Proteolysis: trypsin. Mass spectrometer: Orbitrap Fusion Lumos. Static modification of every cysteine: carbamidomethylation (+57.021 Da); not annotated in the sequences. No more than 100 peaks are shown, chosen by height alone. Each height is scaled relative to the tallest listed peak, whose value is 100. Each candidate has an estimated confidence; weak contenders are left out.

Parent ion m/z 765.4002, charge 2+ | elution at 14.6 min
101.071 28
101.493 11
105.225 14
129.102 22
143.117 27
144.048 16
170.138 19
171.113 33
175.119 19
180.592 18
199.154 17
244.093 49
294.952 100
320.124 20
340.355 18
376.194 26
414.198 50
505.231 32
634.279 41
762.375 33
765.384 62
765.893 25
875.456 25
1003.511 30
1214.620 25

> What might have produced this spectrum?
{"VAQDIQLKEESNR": "firm, 99%"}

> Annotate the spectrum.
101.071 (Imm-Q), 143.117 (a2), 171.113 (b2), 175.119 (y1), 244.093 (int QD), 376.194 (y3), 414.198 (b4), 505.231 (y4), 634.279 (y5), 762.375 (y6), 875.456 (y7), 1003.511 (y8)

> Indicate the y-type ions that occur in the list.
y1, y3, y4, y5, y6, y7 and y8.

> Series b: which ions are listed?
b2 and b4.